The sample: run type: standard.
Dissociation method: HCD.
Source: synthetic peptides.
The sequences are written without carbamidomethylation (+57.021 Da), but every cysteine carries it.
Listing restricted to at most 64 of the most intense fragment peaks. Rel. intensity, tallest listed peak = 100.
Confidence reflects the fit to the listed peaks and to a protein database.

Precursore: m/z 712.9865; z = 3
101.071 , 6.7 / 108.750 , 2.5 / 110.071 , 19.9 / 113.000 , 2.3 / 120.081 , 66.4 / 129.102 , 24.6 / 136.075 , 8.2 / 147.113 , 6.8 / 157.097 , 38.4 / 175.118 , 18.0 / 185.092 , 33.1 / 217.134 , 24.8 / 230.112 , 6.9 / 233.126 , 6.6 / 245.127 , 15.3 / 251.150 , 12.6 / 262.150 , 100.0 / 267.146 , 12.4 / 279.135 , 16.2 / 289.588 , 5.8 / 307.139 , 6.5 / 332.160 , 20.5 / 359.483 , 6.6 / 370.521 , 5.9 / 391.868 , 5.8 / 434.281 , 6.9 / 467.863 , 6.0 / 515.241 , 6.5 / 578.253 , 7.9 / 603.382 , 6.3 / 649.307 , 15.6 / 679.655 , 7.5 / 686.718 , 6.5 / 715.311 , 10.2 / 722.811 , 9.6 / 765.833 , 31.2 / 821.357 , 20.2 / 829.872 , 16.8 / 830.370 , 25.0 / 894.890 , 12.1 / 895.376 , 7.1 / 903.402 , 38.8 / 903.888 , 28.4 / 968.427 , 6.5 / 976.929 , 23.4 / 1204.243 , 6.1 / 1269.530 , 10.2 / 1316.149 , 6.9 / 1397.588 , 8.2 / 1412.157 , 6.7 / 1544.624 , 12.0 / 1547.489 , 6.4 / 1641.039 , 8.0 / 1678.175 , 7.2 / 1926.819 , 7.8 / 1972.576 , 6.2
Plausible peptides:
* SPFFQSGSQGNREHNSDSR	0.90
Mods: none
Calculated mass: 2135.9369 Da
Precursor mass error: +0.4 ppm
Explained intensity: 58%
Bond coverage: 8 of 18
Neutral mass: 2135.938 Da
Annotation:
101.071	immonium Q
110.071	immonium H
120.081	immonium F
157.097	a2
175.118	y1
185.092	b2
245.127	y2-NH3
262.150	y2
332.160	b3
578.253	y5
715.311	y6
765.833	y14^2
829.872	y15^2
830.370	y15^2 iso1
894.890	y16-NH3^2
903.402	y16^2
968.427	y17-NH3^2
976.929	y17^2